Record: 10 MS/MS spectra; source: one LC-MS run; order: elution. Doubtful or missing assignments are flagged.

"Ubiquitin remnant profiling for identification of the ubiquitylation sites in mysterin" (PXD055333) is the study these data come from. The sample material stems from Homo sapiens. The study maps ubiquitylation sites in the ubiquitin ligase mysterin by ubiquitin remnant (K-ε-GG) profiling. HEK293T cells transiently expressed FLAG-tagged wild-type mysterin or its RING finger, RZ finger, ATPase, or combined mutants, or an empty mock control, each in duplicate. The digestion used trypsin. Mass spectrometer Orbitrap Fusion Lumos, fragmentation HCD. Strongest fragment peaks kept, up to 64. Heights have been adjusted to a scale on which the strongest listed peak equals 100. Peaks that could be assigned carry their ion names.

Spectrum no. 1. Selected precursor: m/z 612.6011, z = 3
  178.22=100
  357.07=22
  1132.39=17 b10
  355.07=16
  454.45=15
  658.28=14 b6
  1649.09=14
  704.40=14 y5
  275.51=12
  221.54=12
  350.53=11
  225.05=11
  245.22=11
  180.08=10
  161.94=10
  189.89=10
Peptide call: RAAEDDEDDDVDTK(+114.04)K
Probability: 50%
Other candidates: RAAEDDEDDDVDTKK(+114.04) (confidence 10%)
The fragments leave the site open.

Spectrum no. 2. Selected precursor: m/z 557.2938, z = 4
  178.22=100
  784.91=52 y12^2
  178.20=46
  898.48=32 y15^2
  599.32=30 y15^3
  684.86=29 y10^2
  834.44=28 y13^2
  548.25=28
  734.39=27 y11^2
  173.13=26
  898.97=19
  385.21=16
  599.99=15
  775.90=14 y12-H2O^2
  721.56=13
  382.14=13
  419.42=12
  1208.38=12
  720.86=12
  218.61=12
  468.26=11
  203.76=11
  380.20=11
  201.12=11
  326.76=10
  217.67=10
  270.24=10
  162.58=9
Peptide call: ETTVGAVTVTHK(+114.04)QLTDFHK
Probability: 75%
Other candidates: ETTVGAVTVTHKQLTDFHK(+114.04) (confidence 15%)
The fragments leave the site open.
Source protein: Transportin-3 (TNPO3, Q9Y5L0)

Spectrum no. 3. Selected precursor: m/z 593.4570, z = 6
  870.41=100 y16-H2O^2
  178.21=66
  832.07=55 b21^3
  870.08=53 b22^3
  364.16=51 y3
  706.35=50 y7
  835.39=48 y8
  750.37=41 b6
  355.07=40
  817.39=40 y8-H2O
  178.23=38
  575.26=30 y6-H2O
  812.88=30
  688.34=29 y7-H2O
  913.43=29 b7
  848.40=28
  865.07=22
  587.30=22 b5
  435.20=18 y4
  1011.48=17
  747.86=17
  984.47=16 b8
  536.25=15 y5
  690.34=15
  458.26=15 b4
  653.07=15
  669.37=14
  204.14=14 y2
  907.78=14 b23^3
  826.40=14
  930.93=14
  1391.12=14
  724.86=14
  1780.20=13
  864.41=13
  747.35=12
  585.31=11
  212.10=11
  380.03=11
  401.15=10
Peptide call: KSEIEYYAMLAK(+114.04)TGVHHYSGNNIELGTAC(+57.02)GK
Probability: 90%
Bond coverage: 13 of 30 | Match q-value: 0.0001 | Source protein: Large ribosomal subunit protein eL30 (RPL30, P62888)

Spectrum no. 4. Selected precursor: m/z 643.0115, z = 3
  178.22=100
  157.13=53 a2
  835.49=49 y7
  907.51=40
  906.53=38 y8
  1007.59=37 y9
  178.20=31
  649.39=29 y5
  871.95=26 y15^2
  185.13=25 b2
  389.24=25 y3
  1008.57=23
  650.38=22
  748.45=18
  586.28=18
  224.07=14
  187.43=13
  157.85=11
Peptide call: LASGSFDK(+114.04)TASVFLLEK
Probability: 90%
Bond coverage: 6 of 16 | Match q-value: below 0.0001 | Source protein: THO complex subunit 3 (THOC3, Q96J01)

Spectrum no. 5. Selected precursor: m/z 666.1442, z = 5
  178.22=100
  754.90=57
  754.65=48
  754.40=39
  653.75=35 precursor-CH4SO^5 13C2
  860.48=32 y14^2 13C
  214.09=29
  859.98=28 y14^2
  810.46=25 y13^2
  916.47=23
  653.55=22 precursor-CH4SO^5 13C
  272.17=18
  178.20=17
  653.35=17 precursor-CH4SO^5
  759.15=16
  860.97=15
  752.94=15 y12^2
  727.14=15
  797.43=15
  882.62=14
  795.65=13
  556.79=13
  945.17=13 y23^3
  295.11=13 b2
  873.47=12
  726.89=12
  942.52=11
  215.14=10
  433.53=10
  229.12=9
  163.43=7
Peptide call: FM(+15.99)QASEDLLKEHYVDLK(+114.04)DRPFFAGLVK
Probability: 35%
Other candidates: FM(+15.99)QASEDLLKEHYVDLKDRPFFAGLVK(+114.04) (confidence 25%)
The fragments leave the site open.

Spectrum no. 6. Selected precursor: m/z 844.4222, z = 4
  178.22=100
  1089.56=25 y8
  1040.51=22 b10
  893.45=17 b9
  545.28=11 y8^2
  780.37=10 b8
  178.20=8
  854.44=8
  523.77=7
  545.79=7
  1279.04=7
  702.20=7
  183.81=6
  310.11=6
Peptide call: GETHQGIGLFPSNFVTADLTAEPEMIK(+114.04)TEK
Probability: 55%

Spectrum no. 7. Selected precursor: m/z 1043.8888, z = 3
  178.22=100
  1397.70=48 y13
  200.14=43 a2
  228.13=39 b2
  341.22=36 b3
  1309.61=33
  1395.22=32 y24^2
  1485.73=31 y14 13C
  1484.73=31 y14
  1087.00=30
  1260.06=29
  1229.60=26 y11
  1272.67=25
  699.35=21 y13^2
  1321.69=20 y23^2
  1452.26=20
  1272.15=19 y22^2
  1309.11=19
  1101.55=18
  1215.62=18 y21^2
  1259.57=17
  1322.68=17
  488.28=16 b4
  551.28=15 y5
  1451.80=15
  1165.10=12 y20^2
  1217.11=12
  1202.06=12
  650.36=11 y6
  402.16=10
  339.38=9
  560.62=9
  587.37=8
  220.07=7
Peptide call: NILFVITK(+114.04)PDVYKSPASDTYIVFGEAK
Probability: 55%
Other candidates: NILFVITKPDVYK(+114.04)SPASDTYIVFGEAK (confidence 35%)
The fragments leave the site open.
Source protein: Nascent polypeptide-associated complex subunit alpha (NACA, Q13765)

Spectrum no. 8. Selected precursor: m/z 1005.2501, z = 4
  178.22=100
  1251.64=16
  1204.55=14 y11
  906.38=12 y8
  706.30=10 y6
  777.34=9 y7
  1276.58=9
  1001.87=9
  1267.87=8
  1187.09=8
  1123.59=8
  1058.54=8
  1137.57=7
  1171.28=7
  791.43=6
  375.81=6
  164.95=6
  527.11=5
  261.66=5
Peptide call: EVAQSLLNAK(+114.04)EQVHQGGVELQQLEAGLQEAGEEDTR
Probability: 60%

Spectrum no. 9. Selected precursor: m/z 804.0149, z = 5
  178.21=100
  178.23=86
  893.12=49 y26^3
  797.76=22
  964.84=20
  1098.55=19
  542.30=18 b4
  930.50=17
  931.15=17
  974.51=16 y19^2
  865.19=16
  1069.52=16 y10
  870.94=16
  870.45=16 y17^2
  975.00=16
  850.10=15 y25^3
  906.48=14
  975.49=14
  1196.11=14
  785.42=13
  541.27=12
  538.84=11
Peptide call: DAIK(+114.04)PNLMQTLEGTPVFVHAGPFANIAHGNSSIIADR
Probability: 60%

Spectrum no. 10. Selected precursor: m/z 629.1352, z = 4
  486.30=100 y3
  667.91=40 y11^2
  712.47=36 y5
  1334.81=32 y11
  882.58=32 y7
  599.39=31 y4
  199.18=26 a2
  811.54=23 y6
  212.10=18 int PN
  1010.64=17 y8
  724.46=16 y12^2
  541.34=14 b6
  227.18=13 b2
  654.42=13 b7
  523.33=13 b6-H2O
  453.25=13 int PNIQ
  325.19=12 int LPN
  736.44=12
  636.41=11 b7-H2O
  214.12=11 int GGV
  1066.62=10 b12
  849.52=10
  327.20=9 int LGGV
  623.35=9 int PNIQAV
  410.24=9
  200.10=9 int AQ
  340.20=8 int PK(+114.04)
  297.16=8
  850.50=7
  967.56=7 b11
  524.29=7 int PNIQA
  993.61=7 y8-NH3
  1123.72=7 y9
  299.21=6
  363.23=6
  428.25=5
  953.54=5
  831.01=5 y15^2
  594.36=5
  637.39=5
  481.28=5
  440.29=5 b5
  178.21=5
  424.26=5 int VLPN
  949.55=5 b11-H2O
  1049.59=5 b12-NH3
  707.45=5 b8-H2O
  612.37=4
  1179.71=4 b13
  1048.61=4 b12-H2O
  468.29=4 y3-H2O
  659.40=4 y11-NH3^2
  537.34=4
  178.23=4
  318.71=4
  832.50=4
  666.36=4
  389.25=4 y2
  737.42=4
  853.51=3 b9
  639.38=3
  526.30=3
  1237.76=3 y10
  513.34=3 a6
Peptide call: LLGGVTIAQGGVLPNIQAVLLPK(+114.04)K
Probability: 99%
Bond coverage: 17 of 23 | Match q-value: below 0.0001